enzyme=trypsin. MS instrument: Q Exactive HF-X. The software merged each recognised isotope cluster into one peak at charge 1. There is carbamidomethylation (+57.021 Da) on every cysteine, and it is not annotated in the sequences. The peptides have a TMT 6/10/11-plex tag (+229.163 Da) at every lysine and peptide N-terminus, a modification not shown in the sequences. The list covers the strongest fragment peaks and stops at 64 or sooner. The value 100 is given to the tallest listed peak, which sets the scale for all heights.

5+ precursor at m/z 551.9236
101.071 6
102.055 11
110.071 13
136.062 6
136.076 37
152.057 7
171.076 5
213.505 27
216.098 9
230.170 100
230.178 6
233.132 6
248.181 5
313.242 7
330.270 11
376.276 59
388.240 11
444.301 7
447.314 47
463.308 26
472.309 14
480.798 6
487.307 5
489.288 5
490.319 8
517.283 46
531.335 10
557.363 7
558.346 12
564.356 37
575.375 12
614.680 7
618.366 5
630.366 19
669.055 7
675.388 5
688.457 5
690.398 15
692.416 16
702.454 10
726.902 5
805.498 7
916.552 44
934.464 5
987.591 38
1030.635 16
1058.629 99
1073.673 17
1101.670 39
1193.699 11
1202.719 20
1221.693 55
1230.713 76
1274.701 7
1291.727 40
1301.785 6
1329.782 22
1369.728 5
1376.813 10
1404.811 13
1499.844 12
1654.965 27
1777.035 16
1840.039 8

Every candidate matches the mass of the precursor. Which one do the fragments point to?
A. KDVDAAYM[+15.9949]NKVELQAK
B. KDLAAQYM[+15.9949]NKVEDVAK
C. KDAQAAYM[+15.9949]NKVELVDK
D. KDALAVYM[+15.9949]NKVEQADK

Candidate A: KDVDAAYM[+15.9949]NKVELQAK.

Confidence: 99%
Marked peaks: imm(Q) 101.071; imm(E) 102.055; imm(Y) 136.076; whole tag 230.170; y1 376.276; y2 447.314; y3-H2O 557.363; y3-NH3 558.346; y3 575.375; y4 688.457; b2 702.454; b4 916.552; b5 987.591; a6 1030.635; b6 1058.629; a7 1193.699; b7 1221.693; b10 1840.039